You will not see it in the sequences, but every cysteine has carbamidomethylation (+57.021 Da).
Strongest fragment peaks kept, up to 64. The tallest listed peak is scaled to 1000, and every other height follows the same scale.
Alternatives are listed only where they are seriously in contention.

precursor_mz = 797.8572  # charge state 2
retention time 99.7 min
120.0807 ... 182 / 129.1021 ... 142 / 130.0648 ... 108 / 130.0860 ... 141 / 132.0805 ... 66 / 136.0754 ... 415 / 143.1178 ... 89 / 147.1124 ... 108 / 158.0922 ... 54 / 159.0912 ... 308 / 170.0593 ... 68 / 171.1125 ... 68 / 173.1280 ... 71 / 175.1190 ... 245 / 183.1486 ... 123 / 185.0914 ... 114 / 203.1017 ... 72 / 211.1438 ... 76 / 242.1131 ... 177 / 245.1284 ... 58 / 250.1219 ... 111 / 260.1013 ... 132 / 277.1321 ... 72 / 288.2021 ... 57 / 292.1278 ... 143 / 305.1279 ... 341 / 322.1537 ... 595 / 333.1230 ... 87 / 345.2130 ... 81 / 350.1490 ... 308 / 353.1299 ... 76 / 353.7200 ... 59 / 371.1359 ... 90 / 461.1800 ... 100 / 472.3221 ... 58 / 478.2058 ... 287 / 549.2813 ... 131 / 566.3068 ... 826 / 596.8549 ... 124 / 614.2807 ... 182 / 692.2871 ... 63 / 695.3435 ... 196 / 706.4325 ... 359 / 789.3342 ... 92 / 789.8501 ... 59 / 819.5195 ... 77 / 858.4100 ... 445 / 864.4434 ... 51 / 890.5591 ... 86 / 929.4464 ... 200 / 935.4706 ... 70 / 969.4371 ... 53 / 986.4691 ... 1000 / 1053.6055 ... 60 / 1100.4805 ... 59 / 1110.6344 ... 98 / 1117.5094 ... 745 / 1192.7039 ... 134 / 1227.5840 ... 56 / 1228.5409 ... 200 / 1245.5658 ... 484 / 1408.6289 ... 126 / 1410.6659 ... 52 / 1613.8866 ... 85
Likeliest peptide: WYQMGAYQ[+0.9840]PFFR
Confidence: confident
PTMs: deamidation on Q8
Molecular formula: C78H99N17O18S
Explained intensity: 63%
Backbone bonds with an ion: 9 of 11
Protein: Neutral alpha-glucosidase AB (GANAB, Q14697)
Location: 663-674
Organism: Homo sapiens
Residues the ladder does not order: P9-F11
Identified fragments: 175.1190: y1, 566.3068: y4, 695.3435: y5, 858.4100: y6, 929.4464: y7, 986.4691: y8, 1117.5094: y9, 1245.5658: y10, 1408.6289: y11, 350.1490: b2, 478.2058: b3, 158.0922: y1-NH3, 549.2813: y4-NH3, 969.4371: y8-NH3, 1100.4805: y9-NH3, 1228.5409: y10-NH3, 461.1800: b3-NH3, 322.1537: a2, 245.1284: PF internal, 292.1278: YQ internal, 120.0807: immonium F, 136.0754: immonium Y, 159.0912: immonium W

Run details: Sampled organism(s): Homo sapiens. Experimental condition: run type: fraction series; strain: HEK293; material: cells; dose: 1 mg peptide; fraction: 06. Proteins were cut into peptides with trypsin. Note that fragmentation was by HCD.